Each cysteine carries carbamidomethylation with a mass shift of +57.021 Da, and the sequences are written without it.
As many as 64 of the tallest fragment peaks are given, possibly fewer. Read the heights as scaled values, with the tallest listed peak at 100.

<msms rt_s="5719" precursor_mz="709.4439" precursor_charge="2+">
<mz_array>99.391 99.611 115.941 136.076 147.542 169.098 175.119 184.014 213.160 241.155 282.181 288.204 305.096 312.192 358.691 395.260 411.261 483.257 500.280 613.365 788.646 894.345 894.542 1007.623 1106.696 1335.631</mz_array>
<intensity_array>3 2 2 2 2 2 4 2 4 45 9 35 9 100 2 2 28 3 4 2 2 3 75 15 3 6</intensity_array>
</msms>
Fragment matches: 169.098 = internal-PA; 175.119 = y1; 213.160 = a2; 241.155 = b2; 282.181 = internal-LPA; 288.204 = y2; 312.192 = b3; 411.261 = b4; 483.257 = y4-NH3; 500.280 = y4; 613.365 = y5; 894.542 = y8; 1007.623 = y9; 1106.696 = y10
Proposed peptides:
  [+27.9949]-VIAVLPALIPDIR	85%
PTMs: formylation on the N-terminus
Chemical formula: C67H116N16O17
Calculated mass: 1416.8704 Da
Error: +2.0 ppm
Matched intensity: 91%
Backbone bonds with an ion: 8 of 12
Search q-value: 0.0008
Protein match: N-acetyltransferase domain-containing protein (SMACR_08145, A0A8S8ZEU4)
Taxon: Sordaria macrospora
Precursor neutral mass: 1416.873 Da
Order not fixed by the main ion series: V1-I2, P6-L8, P10-D11

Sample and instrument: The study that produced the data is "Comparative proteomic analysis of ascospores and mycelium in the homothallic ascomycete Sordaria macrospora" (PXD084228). Species sampled: Sordaria macrospora. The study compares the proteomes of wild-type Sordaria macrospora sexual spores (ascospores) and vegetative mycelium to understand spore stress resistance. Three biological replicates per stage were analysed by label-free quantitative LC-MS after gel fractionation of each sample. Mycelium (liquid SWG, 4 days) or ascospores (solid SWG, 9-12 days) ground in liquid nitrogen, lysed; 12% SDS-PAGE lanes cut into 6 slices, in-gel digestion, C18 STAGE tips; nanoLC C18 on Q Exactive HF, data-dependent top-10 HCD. Recorded for this sample: genotype: wild type; medium: SWG medium. The digesting enzyme was trypsin. Setup: Q Exactive HF, HCD.